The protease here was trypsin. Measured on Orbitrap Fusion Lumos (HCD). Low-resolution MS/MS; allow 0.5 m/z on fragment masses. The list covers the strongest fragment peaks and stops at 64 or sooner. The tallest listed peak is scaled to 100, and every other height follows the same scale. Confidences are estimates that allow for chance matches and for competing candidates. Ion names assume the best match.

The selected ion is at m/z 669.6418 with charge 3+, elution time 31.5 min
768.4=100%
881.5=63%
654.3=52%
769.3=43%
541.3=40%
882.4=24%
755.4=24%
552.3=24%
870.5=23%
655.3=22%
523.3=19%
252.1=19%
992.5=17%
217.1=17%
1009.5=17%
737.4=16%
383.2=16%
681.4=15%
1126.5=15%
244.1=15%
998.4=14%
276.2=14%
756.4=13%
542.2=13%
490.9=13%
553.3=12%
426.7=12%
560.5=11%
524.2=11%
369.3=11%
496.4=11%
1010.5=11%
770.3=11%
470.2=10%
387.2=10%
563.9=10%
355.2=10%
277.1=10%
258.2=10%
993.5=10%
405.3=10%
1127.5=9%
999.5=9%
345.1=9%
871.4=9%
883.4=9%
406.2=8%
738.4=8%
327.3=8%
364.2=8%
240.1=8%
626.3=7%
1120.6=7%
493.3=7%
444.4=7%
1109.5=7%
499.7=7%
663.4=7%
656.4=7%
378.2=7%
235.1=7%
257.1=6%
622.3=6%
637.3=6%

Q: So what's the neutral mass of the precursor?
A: From (m/z − 1.00728) × 3 we get 2005.904 Da.

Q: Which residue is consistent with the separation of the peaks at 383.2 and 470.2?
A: The interval measures 87.0 and matches serine (S), residue mass 87.0.

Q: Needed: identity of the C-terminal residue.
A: Lysine, i.e. K.

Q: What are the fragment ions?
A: 276.2 is y2; 405.3 is y3; 552.3 is y4; 681.4 is y5; 768.4 is y6; 881.5 is y7; 1009.5 is y8; 252.1 is b2; 383.2 is b3; 470.2 is b4; 541.3 is b5; 654.3 is b6; 755.4 is b7; 378.2 is b7^2+; 870.5 is b8; 998.4 is b9; 499.7 is b9^2+; 1126.5 is b10; 563.9 is b10^2+; 258.2 is y2-H2O; 387.2 is y3-H2O; 663.4 is y5-H2O; 992.5 is y8-NH3; 496.4 is y8-H2O^2+; 1120.6 is y9-NH3; 560.5 is y9-H2O^2+; 235.1 is b2-NH3; 523.3 is b5-H2O; 637.3 is b6-NH3; 737.4 is b7-H2O; 426.7 is b8-H2O^2+; 490.9 is b9-H2O^2+; 1109.5 is b10-NH3; 355.2 is a3; 542.2 is b5 isotope; 655.3 is b6 isotope; 738.4 is b7-H2O isotope; 756.4 is b7 isotope; 769.3 is y6 isotope; 871.4 is b8 isotope; 882.4 is y7 isotope; 993.5 is y8-NH3 isotope; 999.5 is b9 isotope; 1010.5 is y8 isotope; 1127.5 is b10 isotope

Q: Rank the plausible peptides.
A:
#1 NHMSALTDQQISEFEEK - secure